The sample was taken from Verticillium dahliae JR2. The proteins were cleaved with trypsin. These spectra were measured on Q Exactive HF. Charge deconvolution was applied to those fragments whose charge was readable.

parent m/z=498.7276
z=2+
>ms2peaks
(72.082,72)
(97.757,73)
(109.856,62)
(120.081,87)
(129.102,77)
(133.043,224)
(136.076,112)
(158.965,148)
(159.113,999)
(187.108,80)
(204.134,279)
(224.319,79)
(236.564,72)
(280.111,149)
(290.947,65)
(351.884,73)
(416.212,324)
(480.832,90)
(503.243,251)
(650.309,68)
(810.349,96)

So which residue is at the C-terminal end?
It is lysine (K).

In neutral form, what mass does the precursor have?
In daltons, 995.441, from (m/z − 1.00728) × 2.

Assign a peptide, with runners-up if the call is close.
SVC[Carbamidomethyl]FSPDGK - 99%

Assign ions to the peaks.
V immonium 72.082 | F immonium 120.081 | y1-H2O 129.102 | C(cam) immonium 133.043 | a2 159.113 | b2 187.108 | y2 204.134 | y4 416.212 | y5 503.243 | y6 650.309 | y7 810.349

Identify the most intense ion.
The ion a2 gives the peak at m/z 159.113; it corresponds to the first 2 residues (SV), charge 1+, minus CO.